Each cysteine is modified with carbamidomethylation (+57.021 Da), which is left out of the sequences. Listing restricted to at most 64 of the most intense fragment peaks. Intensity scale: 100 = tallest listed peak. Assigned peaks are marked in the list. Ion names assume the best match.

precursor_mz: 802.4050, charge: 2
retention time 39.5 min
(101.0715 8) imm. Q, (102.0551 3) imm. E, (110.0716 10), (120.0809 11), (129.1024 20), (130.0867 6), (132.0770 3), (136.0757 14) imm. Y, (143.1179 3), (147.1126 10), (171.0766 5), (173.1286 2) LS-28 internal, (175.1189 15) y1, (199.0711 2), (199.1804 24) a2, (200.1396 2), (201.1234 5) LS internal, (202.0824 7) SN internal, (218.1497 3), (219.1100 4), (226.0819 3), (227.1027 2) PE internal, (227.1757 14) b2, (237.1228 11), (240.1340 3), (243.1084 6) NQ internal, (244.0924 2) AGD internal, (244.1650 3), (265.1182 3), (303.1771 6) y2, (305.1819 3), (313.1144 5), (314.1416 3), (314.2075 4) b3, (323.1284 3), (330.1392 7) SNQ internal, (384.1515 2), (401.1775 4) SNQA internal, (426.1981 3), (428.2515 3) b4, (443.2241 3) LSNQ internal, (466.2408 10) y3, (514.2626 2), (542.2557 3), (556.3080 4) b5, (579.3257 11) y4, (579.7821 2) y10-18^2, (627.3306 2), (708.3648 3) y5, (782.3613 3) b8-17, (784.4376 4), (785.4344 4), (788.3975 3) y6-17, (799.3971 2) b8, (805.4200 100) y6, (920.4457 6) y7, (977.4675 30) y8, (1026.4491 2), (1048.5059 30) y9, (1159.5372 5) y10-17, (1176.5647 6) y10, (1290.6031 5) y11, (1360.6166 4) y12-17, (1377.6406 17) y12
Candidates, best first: {"ILSNQAGDPELYQR": "99%"}
Theoretical neutral mass: 1602.8002 Da; Error: -3.0 ppm; Intensity explained: 73%; Backbone bonds with an ion: 12 of 13; Protein: Protein transport protein Sec16B (SEC16B, Q96JE7); Location: 532-545; Protein's organism: Homo sapiens

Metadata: The sample under study is from Homo sapiens. Sample details: material: liver tissue; method: LC-MS/MS, Q Exactive HF. Fragmentation: HCD.